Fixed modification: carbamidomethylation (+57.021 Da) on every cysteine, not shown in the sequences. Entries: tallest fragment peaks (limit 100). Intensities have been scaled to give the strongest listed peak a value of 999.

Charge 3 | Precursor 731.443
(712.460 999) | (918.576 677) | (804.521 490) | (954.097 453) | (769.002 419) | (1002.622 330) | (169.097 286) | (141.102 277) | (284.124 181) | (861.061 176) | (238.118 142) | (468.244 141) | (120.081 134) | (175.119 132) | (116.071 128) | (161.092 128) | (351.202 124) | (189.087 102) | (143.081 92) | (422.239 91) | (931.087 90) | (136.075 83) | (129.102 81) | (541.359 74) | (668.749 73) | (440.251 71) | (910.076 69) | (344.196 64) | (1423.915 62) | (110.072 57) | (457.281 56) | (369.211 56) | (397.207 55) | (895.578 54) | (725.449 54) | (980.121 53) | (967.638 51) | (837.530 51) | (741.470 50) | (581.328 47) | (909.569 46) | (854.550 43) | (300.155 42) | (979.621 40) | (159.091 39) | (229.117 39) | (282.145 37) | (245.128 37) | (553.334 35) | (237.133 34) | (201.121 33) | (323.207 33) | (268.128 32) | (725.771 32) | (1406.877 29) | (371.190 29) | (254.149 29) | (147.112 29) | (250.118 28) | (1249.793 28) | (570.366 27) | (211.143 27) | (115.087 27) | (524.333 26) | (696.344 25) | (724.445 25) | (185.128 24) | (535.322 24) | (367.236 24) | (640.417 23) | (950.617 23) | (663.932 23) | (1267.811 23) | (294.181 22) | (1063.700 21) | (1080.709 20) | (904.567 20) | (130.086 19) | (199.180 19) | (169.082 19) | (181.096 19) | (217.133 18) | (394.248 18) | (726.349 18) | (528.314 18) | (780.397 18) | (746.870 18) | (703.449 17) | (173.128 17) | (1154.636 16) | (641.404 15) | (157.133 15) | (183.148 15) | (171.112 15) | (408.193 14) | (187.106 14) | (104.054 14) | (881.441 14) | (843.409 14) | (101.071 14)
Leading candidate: STPAS[+27.9949]LALPFVLILTVPLRR, 0.90
Intensity explained: 76%
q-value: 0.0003
Precursor neutral mass: 2191.307 Da
Order not fixed by the main ion series: S1-T2, F10-L12, T15-V16, P17-R19
Assigned peaks:
m/z 120.081: imm. F
m/z 141.102: int PA-CO
m/z 157.133: int LA-CO
m/z 161.092: a2
m/z 169.097: int PA
m/z 173.128: int TV-CO
m/z 175.119: y1
m/z 183.148: int LP-CO
m/z 185.128: int LA
m/z 189.087: b2
m/z 201.121: int TV
m/z 211.143: int LP
m/z 217.133: int PF-CO
m/z 229.117: int S[+27.9949]L
m/z 245.128: int PF
m/z 268.128: b3-H2O
m/z 282.145: int AS[+27.9949]L-H2O
m/z 284.124: int PAS[+27.9949]
m/z 300.155: int AS[+27.9949]L
m/z 344.196: int PFV
m/z 371.190: int AS[+27.9949]LA
m/z 397.207: int PAS[+27.9949]L
m/z 457.281: int LPFV
m/z 468.244: int PAS[+27.9949]LA
m/z 524.333: y4-NH3
m/z 541.359: y4
m/z 570.366: int PFVLI
m/z 581.328: int PAS[+27.9949]LAL
m/z 663.932: y11++
m/z 668.749: y18+++
m/z 703.449: y12-H2O++
m/z 712.460: y12++
m/z 724.445: y6-NH3
m/z 725.771: prec-NH3+++
m/z 741.470: y6
m/z 769.002: y13++
m/z 804.521: y14++
m/z 837.530: y7-NH3
m/z 854.550: y7
m/z 861.061: y15++
m/z 909.569: y16-H2O++
m/z 910.076: y16-H2O++ iso1
m/z 918.576: y16++
m/z 950.617: y8-NH3
m/z 954.097: y17++
m/z 967.638: y8
m/z 1002.622: y18++
m/z 1063.700: y9-NH3
m/z 1406.877: y12-NH3
m/z 1423.915: y12

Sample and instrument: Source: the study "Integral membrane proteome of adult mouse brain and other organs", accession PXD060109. Material from Mus musculus was analysed. Sample details: genotype: wild type; material: spleen; extract: integral membrane fraction (carbonate-extracted); time: adult. The protein sample was treated with trypsin for digestion.